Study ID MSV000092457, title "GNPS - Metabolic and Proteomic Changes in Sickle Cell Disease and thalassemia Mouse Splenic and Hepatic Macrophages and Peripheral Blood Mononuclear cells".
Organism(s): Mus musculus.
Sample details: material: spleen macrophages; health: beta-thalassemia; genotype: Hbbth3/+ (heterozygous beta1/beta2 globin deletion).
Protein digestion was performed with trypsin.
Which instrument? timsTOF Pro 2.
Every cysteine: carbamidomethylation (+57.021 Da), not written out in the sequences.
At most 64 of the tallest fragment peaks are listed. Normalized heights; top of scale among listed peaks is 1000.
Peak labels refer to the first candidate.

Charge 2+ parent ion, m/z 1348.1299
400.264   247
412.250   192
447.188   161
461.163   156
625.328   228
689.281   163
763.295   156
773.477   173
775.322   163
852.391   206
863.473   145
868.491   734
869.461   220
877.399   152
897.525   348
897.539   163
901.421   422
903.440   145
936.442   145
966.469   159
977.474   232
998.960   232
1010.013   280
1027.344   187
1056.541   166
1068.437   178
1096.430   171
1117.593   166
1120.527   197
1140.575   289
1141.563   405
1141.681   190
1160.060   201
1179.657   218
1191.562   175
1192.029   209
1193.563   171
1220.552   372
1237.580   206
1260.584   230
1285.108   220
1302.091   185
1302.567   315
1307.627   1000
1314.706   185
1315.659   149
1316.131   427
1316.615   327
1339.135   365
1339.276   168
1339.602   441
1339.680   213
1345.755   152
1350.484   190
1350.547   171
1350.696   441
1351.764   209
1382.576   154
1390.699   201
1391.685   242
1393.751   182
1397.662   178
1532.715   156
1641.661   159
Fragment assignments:
mz,ion
400.264,y3+
868.491,y7+
1191.562,y20++
1316.131,precursor-CH4SO++
1339.135,precursor-H2O++
1339.602,precursor-NH3++
Matches:
1. EALPM[Oxidation]DTEVYESPYADPEEIRPK [low, 60%]
2. LQCVCQGMDHLEQDLHRLEASR [very low, 15%]
3. anything else [very low, 25%]
Another sequence also explains some of the peaks.